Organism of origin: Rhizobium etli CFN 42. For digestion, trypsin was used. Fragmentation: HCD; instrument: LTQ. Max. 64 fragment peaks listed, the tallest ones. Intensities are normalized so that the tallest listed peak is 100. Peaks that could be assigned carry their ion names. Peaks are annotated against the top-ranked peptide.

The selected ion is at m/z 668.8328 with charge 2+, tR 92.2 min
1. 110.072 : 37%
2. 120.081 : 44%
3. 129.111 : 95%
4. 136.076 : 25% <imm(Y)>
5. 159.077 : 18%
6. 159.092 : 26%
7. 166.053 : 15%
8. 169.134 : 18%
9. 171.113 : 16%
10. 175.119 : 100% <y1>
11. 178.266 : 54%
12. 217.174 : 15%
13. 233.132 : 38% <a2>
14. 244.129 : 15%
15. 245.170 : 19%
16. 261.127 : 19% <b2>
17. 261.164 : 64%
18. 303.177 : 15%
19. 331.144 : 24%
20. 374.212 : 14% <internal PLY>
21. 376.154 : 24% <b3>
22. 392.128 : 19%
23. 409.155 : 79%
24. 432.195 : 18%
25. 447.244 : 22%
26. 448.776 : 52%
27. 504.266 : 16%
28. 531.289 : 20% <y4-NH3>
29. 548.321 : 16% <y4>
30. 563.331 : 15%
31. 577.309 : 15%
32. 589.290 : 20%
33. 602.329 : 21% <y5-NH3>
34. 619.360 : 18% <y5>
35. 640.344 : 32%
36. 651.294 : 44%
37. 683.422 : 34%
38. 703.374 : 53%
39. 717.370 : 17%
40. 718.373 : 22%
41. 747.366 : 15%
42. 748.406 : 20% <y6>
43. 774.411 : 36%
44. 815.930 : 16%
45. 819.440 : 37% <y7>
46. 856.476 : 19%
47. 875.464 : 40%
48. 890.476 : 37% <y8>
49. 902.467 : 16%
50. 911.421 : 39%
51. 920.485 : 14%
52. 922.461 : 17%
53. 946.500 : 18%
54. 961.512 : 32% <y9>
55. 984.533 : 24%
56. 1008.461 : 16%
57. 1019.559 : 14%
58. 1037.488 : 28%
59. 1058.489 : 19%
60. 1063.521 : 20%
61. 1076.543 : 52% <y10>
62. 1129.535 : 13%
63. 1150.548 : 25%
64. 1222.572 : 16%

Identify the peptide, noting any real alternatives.
M(+15.99)LDAAAEAPLYR
Estimated confidence: 99%